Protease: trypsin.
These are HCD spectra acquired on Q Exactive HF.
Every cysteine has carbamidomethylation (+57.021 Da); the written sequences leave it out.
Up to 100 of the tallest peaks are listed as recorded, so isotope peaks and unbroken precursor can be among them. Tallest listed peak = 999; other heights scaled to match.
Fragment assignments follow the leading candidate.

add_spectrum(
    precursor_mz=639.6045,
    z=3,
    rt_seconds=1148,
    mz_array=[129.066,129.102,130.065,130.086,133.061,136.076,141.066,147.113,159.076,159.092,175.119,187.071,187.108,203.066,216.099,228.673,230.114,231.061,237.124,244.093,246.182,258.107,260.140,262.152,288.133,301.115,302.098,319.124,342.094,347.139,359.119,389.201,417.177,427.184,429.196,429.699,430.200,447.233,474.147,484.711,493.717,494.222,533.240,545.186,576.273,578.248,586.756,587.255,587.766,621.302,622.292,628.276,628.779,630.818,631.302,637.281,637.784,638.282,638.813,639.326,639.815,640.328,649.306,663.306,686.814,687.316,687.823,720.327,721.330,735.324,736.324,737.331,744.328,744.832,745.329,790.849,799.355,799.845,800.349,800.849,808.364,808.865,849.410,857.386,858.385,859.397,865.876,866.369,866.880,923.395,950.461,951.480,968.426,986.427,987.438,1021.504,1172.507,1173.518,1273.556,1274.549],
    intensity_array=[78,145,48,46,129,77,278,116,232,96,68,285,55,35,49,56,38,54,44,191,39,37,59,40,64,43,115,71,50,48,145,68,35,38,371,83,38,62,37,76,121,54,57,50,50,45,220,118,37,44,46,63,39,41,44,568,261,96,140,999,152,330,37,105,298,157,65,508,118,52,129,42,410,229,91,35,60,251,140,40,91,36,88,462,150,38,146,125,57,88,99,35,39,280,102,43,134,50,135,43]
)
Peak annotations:
ion	m/z
a2	159.076
immonium W	159.092
y1	175.119
b2	187.071
int. DD-CO	203.066
int. DQ-CO	216.099
int. DD	231.061
int. DQ	244.093
int. TW-CO	260.140
y2	262.152
int. TW	288.133
b3	302.098
int. DDQ	359.119
int. TWE	417.177
y8 2+	429.196
y8 2+ 13C	429.699
y8 2+ 13C2	430.200
y4	447.233
int. DDQD	474.147
y9-H2O 2+	484.711
y9 2+	493.717
y9 2+ 13C	494.222
b5	545.186
y5	576.273
y10-NH3 2+	578.248
y10 2+	586.756
y10 2+ 13C	587.255
y11-H2O 2+	628.276
y11-H2O 2+ 13C	628.779
y11 2+	637.281
y11 2+ 13C	637.784
y11 2+ 13C2	638.282
y6	663.306
y12 2+	686.814
y12 2+ 13C	687.316
y12 2+ 13C2	687.823
y7	720.327
y7 13C	721.330
y13-H2O 2+	735.324
y13 2+	744.328
y13 2+ 13C	744.832
y13 2+ 13C2	745.329
y14-H2O 2+	799.355
y14-NH3 2+	799.845
y14-NH3 2+ 13C	800.349
y14-NH3 2+ 13C2	800.849
y14 2+	808.364
y14 2+ 13C	808.865
y8	857.386
y8 13C	858.385
y15 2+	865.876
y16 2+	923.395
y9-H2O	968.426
y9	986.427
y9 13C	987.438
y10	1172.507
y10 13C	1173.518
y11	1273.556
y11 13C	1274.549
Candidate peptides: {"ADDQDVTWEHGSEANSR": "99%"}
Share of listed intensity explained: 66%
Cleavages seen: 15 of 16
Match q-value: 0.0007
Precursor neutral mass: 1915.792 Da